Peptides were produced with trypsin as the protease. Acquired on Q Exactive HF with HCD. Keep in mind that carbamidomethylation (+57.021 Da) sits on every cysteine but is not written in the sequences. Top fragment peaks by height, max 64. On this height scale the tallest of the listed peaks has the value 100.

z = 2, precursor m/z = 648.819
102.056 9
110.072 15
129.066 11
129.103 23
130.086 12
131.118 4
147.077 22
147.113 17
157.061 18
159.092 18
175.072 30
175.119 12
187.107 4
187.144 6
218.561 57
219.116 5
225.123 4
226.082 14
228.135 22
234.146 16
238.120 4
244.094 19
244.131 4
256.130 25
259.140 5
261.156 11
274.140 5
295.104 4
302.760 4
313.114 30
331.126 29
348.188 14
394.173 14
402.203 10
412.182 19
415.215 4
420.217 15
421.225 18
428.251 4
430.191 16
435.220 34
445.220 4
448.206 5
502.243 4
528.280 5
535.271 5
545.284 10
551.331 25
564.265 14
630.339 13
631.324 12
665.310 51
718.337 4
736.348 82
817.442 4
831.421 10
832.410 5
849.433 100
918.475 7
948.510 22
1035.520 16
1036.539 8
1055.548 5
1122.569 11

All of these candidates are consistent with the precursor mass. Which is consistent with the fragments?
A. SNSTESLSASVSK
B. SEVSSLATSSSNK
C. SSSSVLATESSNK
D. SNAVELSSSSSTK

C
Matched fragment ions of the b and y series: 2 for A, 4 for B, 13 for C and 1 for D.

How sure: very high, 99%
What each peak is: 102.056 is E immonium | 129.103 is y1-18 | 130.086 is y1-17 | 147.077 is a2 | 147.113 is y1 | 157.061 is b2-18 | 175.072 is b2 | 187.107 is int SV | 244.094 is b3-18 | 244.131 is y2-17 | 256.130 is int SSV-18 | 261.156 is y2 | 274.140 is int SSV | 331.126 is b4-18 | 348.188 is y3 | 430.191 is b5-18 | 435.220 is y4 | 448.206 is b5 | 564.265 is y5 | 665.310 is y6 | 718.337 is y7-18 | 736.348 is y7 | 831.421 is y8-18 | 832.410 is y8-17 | 849.433 is y8 | 948.510 is y9 | 1035.520 is y10 | 1122.569 is y11